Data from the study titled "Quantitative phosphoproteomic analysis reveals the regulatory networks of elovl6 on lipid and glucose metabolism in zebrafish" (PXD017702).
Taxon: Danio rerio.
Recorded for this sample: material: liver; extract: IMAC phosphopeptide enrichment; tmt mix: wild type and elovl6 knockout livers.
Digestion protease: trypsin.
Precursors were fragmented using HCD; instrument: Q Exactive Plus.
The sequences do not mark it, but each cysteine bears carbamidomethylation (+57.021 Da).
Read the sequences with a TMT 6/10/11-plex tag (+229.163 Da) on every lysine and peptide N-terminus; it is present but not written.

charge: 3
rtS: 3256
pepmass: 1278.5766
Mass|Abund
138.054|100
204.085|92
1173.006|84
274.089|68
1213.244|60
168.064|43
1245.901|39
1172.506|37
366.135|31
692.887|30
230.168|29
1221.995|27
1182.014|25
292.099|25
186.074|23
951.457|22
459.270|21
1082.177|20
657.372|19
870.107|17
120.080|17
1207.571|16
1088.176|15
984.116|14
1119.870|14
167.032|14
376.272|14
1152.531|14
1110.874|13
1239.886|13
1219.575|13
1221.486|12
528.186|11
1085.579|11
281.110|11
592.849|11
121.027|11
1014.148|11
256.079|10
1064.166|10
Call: SAAPAAKEEAPKEES(ph)EES(ph)DEDMGFGLFD
Assignment confidence: possible
Fragment matches: 120.080 is Imm-F, 230.168 is cleaved tag, 281.110 is y(2), 459.270 is b(3), 592.849 is b(8)^2, 657.372 is b(9)^2, 692.887 is b(10)^2, 1245.901 is parent-98^3